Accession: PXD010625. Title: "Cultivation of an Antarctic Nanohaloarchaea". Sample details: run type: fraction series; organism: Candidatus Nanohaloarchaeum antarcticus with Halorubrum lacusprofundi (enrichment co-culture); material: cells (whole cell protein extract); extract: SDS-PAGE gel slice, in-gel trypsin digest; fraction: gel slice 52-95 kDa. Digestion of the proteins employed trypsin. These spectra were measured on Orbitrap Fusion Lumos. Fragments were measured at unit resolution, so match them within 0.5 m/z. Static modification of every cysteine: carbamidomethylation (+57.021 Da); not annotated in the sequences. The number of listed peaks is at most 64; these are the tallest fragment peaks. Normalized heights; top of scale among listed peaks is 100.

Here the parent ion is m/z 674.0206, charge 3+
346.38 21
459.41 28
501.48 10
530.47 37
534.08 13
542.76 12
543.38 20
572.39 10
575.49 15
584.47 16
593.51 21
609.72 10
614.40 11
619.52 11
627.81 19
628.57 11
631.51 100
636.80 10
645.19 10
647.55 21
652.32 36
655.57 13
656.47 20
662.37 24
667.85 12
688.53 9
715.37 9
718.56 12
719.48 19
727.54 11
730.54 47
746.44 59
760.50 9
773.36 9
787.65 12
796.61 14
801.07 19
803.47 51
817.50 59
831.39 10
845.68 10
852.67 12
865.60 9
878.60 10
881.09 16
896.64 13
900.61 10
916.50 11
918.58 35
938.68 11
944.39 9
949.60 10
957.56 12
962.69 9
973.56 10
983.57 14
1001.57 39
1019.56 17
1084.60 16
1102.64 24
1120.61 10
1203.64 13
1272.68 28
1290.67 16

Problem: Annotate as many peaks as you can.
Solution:
y6+ 631.51
b6+ 746.44
y8+ 817.50
b7+ 803.47
y7+ 730.54
b9+ 1001.57
y5+ 530.47
y9+ 918.58
y4+ 459.41
b12-H2O+ 1272.68
b10+ 1102.64
y3+ 346.38
b11-H2O++ 593.51
y10+ 1019.56
b12+ 1290.67
b10-H2O+ 1084.60
b9-H2O+ 983.57
y17++ 896.64
b11+ 1203.64
y6-NH3+ 614.40
b9++ or y10-H2O++ 501.48
y12++ 609.72
y11+ 1120.61
b8+ or y9-H2O+ 900.61

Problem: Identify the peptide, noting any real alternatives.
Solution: DLDRFVGPTTTSVTALGNR
Assignment confidence: 99%
Lower-ranked matches: none

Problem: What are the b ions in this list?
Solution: b6, b7, b9, b10, b11 and b12.

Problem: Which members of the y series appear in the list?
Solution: y3, y4, y5, y6, y7, y8, y9, y10, y11, y12 and y17.

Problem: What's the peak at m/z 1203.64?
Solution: The peak at m/z 1203.64 is the ion b11+, which here means the first 11 residues (DLDRFVGPTTT), charge 1+.

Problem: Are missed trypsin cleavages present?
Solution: After R4; 1 in total.